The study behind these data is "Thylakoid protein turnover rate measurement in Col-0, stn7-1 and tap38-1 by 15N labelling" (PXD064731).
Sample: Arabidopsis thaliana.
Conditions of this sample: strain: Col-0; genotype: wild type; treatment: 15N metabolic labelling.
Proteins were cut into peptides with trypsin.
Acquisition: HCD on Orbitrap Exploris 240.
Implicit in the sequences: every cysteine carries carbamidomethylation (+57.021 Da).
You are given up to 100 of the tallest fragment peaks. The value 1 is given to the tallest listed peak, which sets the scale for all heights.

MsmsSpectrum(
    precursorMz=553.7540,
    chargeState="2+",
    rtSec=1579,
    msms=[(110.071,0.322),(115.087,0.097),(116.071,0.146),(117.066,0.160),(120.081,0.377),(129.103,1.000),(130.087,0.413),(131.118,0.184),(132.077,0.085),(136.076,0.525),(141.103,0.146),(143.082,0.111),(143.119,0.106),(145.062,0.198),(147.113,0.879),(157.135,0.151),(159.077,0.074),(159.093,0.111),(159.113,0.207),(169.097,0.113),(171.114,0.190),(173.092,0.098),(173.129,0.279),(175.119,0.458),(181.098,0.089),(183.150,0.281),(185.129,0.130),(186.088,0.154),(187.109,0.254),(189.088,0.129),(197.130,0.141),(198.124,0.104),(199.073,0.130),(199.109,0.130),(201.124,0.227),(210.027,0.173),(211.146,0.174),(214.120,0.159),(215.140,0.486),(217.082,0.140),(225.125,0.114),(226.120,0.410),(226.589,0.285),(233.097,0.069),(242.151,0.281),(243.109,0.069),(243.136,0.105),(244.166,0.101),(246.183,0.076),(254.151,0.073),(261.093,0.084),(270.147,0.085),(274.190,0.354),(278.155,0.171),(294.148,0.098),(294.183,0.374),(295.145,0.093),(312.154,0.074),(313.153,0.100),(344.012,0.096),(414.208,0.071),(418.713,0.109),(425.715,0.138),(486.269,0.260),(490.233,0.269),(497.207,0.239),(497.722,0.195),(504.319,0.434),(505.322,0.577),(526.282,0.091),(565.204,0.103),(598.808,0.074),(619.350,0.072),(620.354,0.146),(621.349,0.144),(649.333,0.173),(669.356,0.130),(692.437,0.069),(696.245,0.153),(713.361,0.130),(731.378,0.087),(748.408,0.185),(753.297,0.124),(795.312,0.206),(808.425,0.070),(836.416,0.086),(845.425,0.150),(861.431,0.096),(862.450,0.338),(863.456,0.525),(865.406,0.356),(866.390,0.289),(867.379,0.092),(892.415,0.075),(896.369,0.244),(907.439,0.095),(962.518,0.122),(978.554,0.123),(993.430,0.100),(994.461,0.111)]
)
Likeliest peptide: IPTVMDCDR
ID confidence: 90%
Chemical formula: C44H75N13O16S2; Share of listed intensity explained: 12%; Bond coverage: 6 of 8; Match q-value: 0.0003; Neutral mass: 1105.493 Da; Stretches of unproven order: D6-D8
Peak identities:
m/z 175.12: y1
m/z 183.15: a2
m/z 211.15: b2
m/z 294.18: b3-H2O
m/z 497.21: y8 2+
m/z 565.20: y4
m/z 696.25: y5
m/z 795.31: y6
m/z 896.37: y7
m/z 993.43: y8